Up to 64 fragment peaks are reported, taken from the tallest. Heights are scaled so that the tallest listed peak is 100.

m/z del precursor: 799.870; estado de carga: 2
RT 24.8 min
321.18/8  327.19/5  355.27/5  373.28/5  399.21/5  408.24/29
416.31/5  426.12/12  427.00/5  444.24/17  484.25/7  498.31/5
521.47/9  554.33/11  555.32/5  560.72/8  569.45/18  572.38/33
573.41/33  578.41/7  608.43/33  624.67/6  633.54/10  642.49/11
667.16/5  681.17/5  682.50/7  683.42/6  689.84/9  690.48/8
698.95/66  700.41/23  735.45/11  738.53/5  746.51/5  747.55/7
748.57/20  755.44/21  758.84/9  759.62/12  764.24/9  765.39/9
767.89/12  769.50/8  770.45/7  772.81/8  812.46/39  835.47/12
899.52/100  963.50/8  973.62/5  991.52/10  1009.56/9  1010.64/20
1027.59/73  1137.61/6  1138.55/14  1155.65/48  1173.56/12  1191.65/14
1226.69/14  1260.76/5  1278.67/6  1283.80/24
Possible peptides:
1. SDIGAQQSGM[Oxidation]SLSSSK [0.99]
Elemental formula: C62H107N19O28S; Monoisotopic mass: 1597.7254 Da; Bonds covered: 12 of 15; Species: Rattus norvegicus; Measured neutral mass: 1597.725 Da
Assigned peaks: y3 = 321.18; y4 = 408.24; y5 = 521.47; y6 = 608.43; y7 = 755.44; y8 = 812.46; y9 = 899.52; y10 = 1027.59; y11 = 1155.65; y11^2+ = 578.41; y12 = 1226.69; y13 = 1283.80; y13^2+ = 642.49; y14^2+ = 698.95; b4 = 373.28; b5 = 444.24; b6 = 572.38; b7 = 700.41; b10 = 991.52; b12 = 1191.65; b13 = 1278.67; y7-17 = 738.53; y10-18 = 1009.56; y10-17 = 1010.64; y11-18 = 1137.61; y11-17 = 1138.55; y11-18^2+ = 569.45; y13-18^2+ = 633.54; y15-18^2+ = 747.55; b4-18 = 355.27; b6-18 = 554.33; b7-18 = 682.50; b8-18 = 769.50; b10-18 = 973.62; b12-18 = 1173.56; b13-18 = 1260.76; a5 = 416.31; a10 = 963.50

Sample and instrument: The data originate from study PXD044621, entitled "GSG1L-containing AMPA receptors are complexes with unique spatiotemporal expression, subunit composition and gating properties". Sample from Rattus norvegicus. Recorded for this sample: material: brain membranes; extract: affinity purified protein complexes, in-gel tryptic digest. Proteins were subjected to digestion with trypsin. Spectra were acquired on LTQ Orbitrap Elite. Fragments were measured at unit resolution, so match them within 0.5 m/z.